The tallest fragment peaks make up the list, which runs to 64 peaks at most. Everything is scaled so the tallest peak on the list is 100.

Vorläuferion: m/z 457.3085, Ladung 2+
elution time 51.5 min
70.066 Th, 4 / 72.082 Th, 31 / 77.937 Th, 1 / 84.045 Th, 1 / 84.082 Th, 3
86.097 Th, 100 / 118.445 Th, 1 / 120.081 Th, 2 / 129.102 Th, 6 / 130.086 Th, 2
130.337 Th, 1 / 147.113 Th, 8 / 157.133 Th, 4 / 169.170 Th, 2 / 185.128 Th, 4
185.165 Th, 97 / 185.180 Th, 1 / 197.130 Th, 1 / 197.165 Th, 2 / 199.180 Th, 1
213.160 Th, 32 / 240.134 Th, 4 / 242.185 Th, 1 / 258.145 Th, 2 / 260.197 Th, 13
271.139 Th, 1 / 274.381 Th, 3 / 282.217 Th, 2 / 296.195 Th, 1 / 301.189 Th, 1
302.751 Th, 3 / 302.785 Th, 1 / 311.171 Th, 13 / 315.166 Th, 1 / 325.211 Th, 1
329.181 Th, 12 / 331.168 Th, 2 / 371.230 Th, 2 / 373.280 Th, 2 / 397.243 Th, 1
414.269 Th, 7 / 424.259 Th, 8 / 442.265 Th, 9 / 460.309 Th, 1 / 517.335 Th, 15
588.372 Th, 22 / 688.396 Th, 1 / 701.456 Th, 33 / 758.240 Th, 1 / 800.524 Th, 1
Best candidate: LVIAGSILK
How sure: very strong, 99%
Mods: none
Chemical formula: C43H80N10O11
Matched intensity: 84%
Bond coverage: 8 of 8
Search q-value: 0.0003
Source protein: Short-chain specific acyl-CoA dehydrogenase, mitochondrial (Arc42, Q9VDT1)
Protein's organism: Drosophila melanogaster
Measured neutral mass: 912.602 Da
Residues whose order the peaks leave open: none
Peak assignments: 72.08 immonium V, 84.08 immonium K-NH3, 86.10 immonium L/I, 129.10 y1-H2O, 130.09 y1-NH3, 147.11 y1, 157.13 internal IA-CO, 185.13 internal IA, 185.17 a2, 213.16 b2, 240.13 internal GSI-H2O, 242.19 y2-H2O, 258.15 internal GSI, 260.20 y2, 329.18 internal IAGS, 371.23 internal GSIL, 373.28 y3, 460.31 y4, 517.34 y5, 588.37 y6, 701.46 y7, 800.52 y8

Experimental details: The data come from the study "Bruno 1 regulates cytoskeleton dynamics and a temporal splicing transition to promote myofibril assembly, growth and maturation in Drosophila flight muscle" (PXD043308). Species: Drosophila melanogaster. Digestion of the proteins employed trypsin. Precursors were fragmented using HCD; instrument: Q Exactive HF.